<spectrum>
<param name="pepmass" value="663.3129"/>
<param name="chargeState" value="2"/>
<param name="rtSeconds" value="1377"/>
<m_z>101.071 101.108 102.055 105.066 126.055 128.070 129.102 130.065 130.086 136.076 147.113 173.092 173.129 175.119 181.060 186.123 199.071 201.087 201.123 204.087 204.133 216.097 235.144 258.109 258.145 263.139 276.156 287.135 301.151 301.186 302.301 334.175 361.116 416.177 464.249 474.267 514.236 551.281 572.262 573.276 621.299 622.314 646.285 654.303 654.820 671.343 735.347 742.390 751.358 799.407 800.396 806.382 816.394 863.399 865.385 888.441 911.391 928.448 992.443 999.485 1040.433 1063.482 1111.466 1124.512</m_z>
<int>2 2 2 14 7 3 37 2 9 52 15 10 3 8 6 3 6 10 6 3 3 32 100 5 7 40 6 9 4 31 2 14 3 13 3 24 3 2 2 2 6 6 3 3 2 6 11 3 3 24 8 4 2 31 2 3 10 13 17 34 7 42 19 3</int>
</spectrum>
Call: YVAEGANM(ox)PTTR
Confidence in the match: 99%
Next best: none found
Mods: oxidation on M8 | Monoisotopic mass: 1324.6082 Da | Bonds covered: 8 of 11 | Observed mass: 1324.611 Da
Fragment annotation:
mz,ion
175.119,y1
474.267,y4
621.299,y5
735.347,y6
806.382,y7
863.399,y8
992.443,y9
1063.482,y10
263.139,b2
334.175,b3
671.343,y6-CH4SO
799.407,y8-CH4SO
928.448,y9-CH4SO
999.485,y10-CH4SO
235.144,a2
654.303,precursor-H2O++
173.092,int. AE-CO
201.087,int. AE
258.109,int. AEG
102.055,E immonium
136.076,Y immonium

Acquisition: The proteins had been digested by trypsin.